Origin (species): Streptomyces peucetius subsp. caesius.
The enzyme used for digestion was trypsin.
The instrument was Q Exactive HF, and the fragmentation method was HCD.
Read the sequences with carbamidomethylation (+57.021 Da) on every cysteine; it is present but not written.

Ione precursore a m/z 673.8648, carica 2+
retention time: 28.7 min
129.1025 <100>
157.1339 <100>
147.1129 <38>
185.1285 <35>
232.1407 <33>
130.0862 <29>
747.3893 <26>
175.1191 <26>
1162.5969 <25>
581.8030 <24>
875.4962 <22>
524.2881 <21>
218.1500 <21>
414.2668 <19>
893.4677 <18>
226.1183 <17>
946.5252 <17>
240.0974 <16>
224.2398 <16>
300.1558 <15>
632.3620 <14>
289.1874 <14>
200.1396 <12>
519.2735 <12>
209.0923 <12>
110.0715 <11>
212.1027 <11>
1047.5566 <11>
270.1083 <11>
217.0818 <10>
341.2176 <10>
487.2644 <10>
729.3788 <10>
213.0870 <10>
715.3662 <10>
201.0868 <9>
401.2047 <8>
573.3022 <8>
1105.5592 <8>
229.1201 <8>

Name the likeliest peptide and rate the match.
AIDTAKDLTEAAK [confident, 99%]

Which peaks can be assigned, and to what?
129.1025 [y(1)-H2O]; 130.0862 [y(1)-NH3]; 147.1129 [y(1)]; 157.1339 [a(2)]; 185.1285 [b(2)]; 200.1396 [y(2)-H2O]; 201.0868 [EA internal]; 217.0818 [DT internal]; 218.1500 [y(2)]; 229.1201 [ID internal]; 289.1874 [y(3)]; 300.1558 [b(3)]; 401.2047 [b(4)]; 519.2735 [y(5)]; 524.2881 [y(10)^2+]; 581.8030 [y(11)^2+]; 632.3620 [y(6)]; 715.3662 [b(7)]; 729.3788 [y(7)-H2O]; 747.3893 [y(7)]; 946.5252 [y(9)]; 1162.5969 [y(11)]

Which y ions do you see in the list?
y1, y2, y3, y5, y6, y7, y9, y10 and y11.

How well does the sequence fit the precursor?
The calculated m/z is 673.8617, so the error is +4.6 ppm.

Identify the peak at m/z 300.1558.
For m/z 300.1558, the assignment is b(3): the first 3 residues (AID), charge 1+.

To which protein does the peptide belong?
Nucleotidyltransferase family protein (OGH68_16590, A0ABY6I9R4), residues 221 to 233.